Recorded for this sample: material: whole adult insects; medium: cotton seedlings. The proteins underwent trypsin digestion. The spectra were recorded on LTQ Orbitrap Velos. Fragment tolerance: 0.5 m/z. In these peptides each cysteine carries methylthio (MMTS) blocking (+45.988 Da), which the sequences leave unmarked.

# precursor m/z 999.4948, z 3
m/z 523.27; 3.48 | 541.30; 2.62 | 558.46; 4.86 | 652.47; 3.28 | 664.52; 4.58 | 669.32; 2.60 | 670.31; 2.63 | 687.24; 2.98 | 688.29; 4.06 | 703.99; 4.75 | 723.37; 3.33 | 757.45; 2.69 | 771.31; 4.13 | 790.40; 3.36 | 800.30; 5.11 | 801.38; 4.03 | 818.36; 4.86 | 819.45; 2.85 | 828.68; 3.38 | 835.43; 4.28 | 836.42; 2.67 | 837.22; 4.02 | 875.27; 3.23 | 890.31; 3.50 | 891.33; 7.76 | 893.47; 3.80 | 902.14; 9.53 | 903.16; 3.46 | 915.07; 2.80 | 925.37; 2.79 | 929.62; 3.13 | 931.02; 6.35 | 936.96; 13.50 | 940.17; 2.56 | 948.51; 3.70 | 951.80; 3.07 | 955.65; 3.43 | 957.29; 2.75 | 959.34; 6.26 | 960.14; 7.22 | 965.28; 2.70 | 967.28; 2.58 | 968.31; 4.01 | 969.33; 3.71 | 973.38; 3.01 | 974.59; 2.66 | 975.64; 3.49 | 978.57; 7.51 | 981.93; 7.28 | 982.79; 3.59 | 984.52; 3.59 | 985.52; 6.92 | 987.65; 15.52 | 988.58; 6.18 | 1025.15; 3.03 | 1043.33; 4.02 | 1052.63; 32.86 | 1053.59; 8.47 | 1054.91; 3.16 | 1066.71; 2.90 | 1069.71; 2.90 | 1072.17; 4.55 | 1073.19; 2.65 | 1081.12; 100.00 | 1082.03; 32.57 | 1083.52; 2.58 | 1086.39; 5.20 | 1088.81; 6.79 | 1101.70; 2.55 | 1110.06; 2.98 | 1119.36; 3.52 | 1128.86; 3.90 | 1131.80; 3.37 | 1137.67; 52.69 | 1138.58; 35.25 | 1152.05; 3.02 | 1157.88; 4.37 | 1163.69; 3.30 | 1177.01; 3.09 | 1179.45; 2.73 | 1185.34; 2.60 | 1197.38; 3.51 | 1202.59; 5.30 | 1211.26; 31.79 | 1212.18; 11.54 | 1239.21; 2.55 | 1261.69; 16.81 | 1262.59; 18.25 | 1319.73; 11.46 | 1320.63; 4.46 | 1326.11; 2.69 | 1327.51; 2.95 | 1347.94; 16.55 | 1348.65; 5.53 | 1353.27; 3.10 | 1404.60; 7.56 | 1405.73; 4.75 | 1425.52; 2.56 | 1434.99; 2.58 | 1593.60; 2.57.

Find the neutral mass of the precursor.
2995.463 Da, from (m/z − 1.00728) × 3.

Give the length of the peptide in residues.
27 amino acid residues.

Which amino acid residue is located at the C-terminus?
The residue is lysine (K).

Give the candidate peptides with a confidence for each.
STNGDTFLGGEDFDNVLVNHLVTEFKK
Conf.: 99%

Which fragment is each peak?
m/z 652.47: y5
m/z 902.14: y15++
m/z 1052.63: y18++
m/z 1081.12: y19++
m/z 1137.67: y20++
m/z 1211.26: y21++
m/z 1261.69: y22++
m/z 1347.94: y24++
m/z 936.96: y25+++
m/z 723.37: b7